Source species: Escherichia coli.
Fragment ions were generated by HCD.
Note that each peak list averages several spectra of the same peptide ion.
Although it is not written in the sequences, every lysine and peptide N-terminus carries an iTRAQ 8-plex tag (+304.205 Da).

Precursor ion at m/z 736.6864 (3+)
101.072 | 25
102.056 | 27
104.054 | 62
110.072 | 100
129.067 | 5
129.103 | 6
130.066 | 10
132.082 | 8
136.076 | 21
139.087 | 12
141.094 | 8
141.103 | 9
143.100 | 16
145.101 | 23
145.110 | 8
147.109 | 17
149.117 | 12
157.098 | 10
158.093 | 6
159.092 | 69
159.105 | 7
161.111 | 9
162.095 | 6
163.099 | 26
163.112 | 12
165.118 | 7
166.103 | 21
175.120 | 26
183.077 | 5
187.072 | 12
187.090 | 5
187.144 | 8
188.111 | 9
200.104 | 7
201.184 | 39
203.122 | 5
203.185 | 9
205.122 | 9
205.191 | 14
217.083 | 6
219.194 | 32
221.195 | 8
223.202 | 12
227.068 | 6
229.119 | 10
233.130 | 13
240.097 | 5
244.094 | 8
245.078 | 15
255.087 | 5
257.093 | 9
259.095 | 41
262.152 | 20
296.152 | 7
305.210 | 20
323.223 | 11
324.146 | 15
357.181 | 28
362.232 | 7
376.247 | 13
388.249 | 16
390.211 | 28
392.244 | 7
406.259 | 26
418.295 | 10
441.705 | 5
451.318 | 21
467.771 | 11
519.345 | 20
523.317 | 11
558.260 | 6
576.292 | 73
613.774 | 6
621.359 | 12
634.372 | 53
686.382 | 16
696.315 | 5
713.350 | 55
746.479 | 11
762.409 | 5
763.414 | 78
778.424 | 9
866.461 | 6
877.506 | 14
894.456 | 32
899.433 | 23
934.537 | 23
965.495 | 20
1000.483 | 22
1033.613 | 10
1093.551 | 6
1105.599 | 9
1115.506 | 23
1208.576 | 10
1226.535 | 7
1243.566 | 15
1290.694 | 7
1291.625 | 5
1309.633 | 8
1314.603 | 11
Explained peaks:
| m/z | ion |
|---|---|
| 110.072 | immonium H |
| 763.414 | b4 |
| 576.292 | y4 |
| 159.092 | immonium W |
| 104.054 | immonium M |
| 713.350 | y5 |
| 634.372 | b3 |
| 894.456 | b5 |
| 357.181 | y5^2+ |
| 390.211 | y3 |
| 102.056 | immonium E |
| 406.259 | b1 |
| 175.120 | y1 |
| 101.072 | immonium Q |
| 1115.506 | y8 |
| 899.433 | y6 |
| 1000.483 | y7 |
| 519.345 | b2 |
| 262.152 | y2 |
| 965.495 | b6 |
| 305.210 | tag ion |
| 245.078 | int(DE) |
| 324.146 | int(WH) |
| 1243.566 | y9 |
| 1314.603 | y10 |
| 1208.576 | b8 |
| 229.119 | int(LD) |
| 244.094 | int(QD) |
| 1309.633 | b9 |
| 1226.535 | y9-NH3 |
| 200.104 | int(AQ) |
| 296.152 | int(WH-CO) |
| 613.774 | y9-NH3^2+ |
| 1093.551 | b7 |
| 866.461 | a5 |
| 217.083 | int(DT) |
| 158.093 | y1-NH3 |
| 558.260 | y8^2+ |
| 227.068 | int(DE-H2O) |
| 696.315 | y5-NH3 |
| 1291.625 | b9-H2O |
| 441.705 | y6-NH3^2+ |
Potential peptides:
* TLDEMAQDTWHWQSR: 99%
Theoretical neutral mass: 2207.0373 Da | Share of listed intensity explained: 58% | Backbone bonds with an ion: 14 of 14 | From protein: UDP-glucose 4-epimerase (galE, P09147)